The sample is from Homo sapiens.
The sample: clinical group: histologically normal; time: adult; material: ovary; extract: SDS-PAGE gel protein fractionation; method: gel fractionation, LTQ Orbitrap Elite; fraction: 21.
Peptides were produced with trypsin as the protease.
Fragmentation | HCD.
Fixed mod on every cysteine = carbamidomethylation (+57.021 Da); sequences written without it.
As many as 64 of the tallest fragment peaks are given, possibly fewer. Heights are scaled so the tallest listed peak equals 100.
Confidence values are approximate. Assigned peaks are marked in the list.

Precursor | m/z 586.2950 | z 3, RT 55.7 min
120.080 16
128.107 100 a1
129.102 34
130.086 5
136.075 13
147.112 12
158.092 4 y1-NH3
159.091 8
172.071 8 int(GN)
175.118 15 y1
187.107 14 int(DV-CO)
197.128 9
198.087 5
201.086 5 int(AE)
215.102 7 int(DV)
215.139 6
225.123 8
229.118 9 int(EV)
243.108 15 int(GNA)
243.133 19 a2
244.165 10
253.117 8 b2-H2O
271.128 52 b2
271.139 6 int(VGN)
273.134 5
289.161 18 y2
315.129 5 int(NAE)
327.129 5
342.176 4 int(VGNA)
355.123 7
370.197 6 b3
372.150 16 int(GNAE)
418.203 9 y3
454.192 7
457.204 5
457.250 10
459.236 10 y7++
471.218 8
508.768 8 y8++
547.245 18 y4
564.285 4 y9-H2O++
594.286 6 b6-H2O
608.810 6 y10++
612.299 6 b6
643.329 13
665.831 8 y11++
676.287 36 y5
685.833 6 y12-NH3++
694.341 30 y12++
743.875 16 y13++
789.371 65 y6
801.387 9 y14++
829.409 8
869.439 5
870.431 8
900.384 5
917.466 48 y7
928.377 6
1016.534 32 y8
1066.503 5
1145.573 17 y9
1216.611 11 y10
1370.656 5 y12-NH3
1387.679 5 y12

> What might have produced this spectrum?
[Acetyl]-LDVGNAEVKLEEENR (99%)

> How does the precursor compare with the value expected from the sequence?
The m/z should be 586.2952 in theory, so the error is -0.4 ppm.

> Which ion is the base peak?
The ion observed at m/z 128.107 is a1. It represents the first residue (L), charge 1+, minus CO.

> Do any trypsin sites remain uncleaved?
Yes: after K9 (1 in all).